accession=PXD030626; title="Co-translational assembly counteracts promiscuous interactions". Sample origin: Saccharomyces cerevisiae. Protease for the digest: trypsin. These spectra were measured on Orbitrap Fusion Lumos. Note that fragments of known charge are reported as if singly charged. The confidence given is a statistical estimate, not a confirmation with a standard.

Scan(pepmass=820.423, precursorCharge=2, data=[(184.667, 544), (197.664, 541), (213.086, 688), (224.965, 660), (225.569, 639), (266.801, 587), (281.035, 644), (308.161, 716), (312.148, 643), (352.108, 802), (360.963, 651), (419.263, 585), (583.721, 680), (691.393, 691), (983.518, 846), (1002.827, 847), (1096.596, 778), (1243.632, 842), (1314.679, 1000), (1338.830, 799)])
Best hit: DPLAM[+15.9949]ILYSWLSSK
Est. probability: 90%
Modifications: oxidation on M5 | Backbone bonds with an ion: 5 of 13 | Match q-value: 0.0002 | Source protein: Superkiller protein 3 (SKI3, P17883) | Position in protein: 315-328 | Taxon: Saccharomyces cerevisiae | Observed mass: 1638.831 Da
Peak labels: [(213.086, "b2+"), (308.161, "b3-H2O+"), (983.518, "y8+"), (1096.596, "y9+"), (1243.632, "y10+"), (1314.679, "y11+")]